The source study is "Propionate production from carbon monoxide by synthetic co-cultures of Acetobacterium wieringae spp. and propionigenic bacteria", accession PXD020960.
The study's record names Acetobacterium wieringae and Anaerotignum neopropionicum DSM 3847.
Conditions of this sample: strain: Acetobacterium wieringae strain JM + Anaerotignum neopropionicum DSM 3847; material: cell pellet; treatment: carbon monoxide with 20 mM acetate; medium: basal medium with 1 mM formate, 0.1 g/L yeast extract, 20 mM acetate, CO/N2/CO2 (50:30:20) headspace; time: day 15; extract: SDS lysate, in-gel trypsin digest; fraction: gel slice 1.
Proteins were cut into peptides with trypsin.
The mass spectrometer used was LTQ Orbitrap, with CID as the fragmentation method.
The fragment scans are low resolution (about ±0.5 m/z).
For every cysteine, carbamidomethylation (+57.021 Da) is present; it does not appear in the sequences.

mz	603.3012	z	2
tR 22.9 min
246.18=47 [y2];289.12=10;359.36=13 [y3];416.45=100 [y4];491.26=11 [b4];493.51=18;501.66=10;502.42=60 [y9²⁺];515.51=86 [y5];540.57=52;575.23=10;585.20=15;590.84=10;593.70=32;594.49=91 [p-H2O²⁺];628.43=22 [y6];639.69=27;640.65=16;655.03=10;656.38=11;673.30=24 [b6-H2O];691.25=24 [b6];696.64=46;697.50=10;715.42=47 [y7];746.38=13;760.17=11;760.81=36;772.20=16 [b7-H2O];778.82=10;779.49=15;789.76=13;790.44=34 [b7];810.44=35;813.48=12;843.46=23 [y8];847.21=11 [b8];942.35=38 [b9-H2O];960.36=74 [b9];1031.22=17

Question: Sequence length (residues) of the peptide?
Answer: Residues: 11.

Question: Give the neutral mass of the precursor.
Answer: First m/z − 1.00728, then × 2: 1204.588 Da.

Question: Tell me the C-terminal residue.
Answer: R (arginine).

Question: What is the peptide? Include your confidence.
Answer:
#1 SDCQSIVGIAR: 99%

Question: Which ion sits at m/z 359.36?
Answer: It is y3 at m/z 359.36: the last 3 residues (IAR), charge 1+.

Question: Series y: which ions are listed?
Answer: y2, y3, y4, y5, y6, y7, y8 and y9.

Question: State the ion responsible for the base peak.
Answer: Identity of m/z 416.45: y4 - the last 4 residues (GIAR), charge 1+.

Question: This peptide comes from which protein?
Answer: Phenylalanine--tRNA ligase beta subunit (pheT, A0ABY6HKW3, Acetobacterium wieringae), residues 172 to 182.